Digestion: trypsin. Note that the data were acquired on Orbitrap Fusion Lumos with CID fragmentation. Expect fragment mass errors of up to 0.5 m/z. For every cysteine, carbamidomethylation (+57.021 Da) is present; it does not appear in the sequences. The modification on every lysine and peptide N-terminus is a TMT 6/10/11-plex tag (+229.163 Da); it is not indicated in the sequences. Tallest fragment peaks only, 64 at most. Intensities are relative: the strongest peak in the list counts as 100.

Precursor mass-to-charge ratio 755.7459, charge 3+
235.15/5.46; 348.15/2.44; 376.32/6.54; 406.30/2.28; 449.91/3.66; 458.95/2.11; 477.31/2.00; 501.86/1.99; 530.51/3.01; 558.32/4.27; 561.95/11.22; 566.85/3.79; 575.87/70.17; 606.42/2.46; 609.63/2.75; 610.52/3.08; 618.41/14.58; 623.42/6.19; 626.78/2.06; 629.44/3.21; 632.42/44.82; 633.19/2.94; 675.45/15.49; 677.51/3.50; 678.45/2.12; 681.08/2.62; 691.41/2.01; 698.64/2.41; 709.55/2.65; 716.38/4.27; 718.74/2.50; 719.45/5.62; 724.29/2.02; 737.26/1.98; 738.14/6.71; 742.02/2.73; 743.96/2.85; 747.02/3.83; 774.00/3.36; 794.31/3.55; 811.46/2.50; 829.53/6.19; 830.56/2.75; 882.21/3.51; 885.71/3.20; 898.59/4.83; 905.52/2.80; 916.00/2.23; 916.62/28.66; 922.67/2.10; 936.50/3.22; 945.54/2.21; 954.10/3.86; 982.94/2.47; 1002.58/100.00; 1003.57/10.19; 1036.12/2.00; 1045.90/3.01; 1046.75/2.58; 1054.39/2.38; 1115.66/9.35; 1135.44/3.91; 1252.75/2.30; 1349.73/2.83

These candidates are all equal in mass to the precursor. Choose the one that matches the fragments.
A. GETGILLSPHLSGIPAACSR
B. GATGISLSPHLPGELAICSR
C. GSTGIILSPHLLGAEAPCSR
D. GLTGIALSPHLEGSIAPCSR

The peptide is GATGISLSPHLPGELAICSR (B). Counting the matched b and y ions gives 5 for A, 25 for B, 7 for C and 7 for D.

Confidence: 0.99
Peak labels: 606.42 (y(5)), 719.45 (y(6)), 905.52 (y(8)), 1002.58 (y(9)), 1115.66 (y(10)), 558.32 (y(10)²⁺), 1252.75 (y(11)), 1349.73 (y(12)), 675.45 (y(12)²⁺), 629.44 (b(5)), 716.38 (b(6)), 829.53 (b(7)), 916.62 (b(8)), 575.87 (b(10)²⁺), 632.42 (b(11)²⁺), 681.08 (b(12)²⁺), 709.55 (b(13)²⁺), 774.00 (b(14)²⁺), 922.67 (b(17)²⁺), 898.59 (b(8)-H2O), 1003.57 (y(9) iso1)